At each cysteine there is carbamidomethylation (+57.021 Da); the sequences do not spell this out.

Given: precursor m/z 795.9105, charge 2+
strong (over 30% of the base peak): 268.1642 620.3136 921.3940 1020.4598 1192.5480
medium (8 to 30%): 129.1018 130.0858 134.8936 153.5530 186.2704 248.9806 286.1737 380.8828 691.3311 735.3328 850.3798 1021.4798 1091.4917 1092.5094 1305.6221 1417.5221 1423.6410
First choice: ATILTAVADDPAGYGR [very high, 99%]
PTMs: none
Error: +0.9 ppm
Explained intensity: 63%
From protein: Bifunctional protein GlmU (glmU, A0ABM5M3B8)
Protein positions: 126-141
Labelled peaks: 268.1642: b3-H2O, 286.1737: b3, 620.3136: y6, 735.3328: y7, 921.3940: y9, 1020.4598: y10, 1091.4917: y11, 1192.5480: y12, 1305.6221: y13

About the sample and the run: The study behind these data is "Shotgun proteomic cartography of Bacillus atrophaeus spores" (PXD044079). The sample was obtained from Bacillus atrophaeus ATCC 9372. Sample details: strain: ATCC 9372; material: spores; extract: SDS-PAGE single band, trypsin digest. Peptides were generated by digestion with trypsin. The spectra were recorded on Q Exactive HF.